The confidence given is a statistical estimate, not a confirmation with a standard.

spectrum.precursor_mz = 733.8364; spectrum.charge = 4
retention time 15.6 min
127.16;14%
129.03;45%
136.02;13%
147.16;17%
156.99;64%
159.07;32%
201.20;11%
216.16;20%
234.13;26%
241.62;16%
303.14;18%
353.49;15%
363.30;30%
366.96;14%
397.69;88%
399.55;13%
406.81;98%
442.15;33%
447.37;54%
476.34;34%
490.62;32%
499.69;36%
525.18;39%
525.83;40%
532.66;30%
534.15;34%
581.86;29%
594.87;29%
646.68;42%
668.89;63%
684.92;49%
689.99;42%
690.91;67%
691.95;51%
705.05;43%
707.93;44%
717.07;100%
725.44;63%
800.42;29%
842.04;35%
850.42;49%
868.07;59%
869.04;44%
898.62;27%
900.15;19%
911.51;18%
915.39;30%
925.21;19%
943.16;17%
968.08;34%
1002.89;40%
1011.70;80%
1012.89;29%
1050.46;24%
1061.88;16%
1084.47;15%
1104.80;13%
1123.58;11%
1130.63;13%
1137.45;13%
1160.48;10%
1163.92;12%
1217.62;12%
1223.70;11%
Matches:
  RQHSSESVSSINSATSHSSIGSGNDADSK, probability 0.90
Molecular formula: C114H186N40O51
Share of listed intensity explained: 37%
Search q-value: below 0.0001
Observed mass: 2931.316 Da
Peak assignments:
129.03: a1 or y1-H2O
147.16: y1
216.16: y2-H2O
234.13: y2
363.30: b6 2+
406.81: b7 2+
499.69: b9 2+
525.83: y11 2+
707.93: y22 3+
725.44: b6
800.42: b24 3+
850.42: y9
868.07: y18 2+
898.62: b17 2+
911.51: b8
915.39: y19-H2O 2+
968.08: y20 2+
1011.70: y21 2+
1050.46: y11
1104.80: y23 2+
1137.45: y12

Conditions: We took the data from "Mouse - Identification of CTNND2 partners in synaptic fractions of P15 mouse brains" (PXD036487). Sample: Mus musculus. Proteolysis was carried out with trypsin. Recorded with HCD fragmentation (instrument: Orbitrap Fusion). The fragment scans are low resolution (about ±0.5 m/z).